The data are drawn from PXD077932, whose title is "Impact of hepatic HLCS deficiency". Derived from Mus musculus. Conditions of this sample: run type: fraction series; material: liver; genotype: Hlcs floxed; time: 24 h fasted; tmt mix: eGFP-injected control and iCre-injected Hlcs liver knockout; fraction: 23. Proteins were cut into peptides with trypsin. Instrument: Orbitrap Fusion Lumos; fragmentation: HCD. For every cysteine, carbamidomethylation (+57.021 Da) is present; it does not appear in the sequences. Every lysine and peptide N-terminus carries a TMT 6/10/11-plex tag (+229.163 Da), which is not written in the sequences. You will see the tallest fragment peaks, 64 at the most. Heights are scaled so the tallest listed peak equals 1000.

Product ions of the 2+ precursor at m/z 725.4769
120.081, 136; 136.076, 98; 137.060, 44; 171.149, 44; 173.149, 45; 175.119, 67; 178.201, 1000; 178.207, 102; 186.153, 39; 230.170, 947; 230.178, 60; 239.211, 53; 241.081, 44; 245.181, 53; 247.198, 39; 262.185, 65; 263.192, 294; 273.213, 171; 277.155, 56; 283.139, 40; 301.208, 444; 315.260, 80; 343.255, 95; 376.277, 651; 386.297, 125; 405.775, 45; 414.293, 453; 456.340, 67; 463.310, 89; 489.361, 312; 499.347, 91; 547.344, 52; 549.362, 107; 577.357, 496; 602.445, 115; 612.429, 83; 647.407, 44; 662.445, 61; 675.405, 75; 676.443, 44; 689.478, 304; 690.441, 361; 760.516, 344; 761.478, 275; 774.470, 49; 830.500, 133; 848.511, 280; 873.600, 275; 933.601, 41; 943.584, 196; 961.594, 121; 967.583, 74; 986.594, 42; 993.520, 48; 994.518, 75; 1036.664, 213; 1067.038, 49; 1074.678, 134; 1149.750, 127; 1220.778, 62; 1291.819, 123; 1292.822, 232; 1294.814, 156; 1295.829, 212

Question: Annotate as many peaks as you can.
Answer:
  136.08 Y immonium
  230.17 cleaved tag
  273.21 a1
  277.16 int. LY
  301.21 b1
  376.28 y1
  386.30 a2
  414.29 b2
  489.36 y2
  549.36 a3
  577.36 b3
  602.45 y3
  662.45 a4
  689.48 y4
  690.44 b4
  760.52 y5
  761.48 b5
  830.50 b6-H2O
  848.51 b6
  873.60 y6
  933.60 a7
  943.58 b7-H2O
  961.59 b7
  1036.66 y7
  1074.68 b8
  1149.75 y8

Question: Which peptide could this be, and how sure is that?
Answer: ALYLASLIK
Estimated probability: 99%
Could also be: nothing close

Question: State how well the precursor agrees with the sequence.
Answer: Compared with the calculated m/z (725.4759), the error amounts to +1.4 ppm.

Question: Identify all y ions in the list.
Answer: y1, y2, y3, y4, y5, y6, y7 and y8.

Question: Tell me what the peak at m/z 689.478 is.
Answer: m/z 689.478 is due to y4, that is, the last 4 residues (SLIK), charge 1+.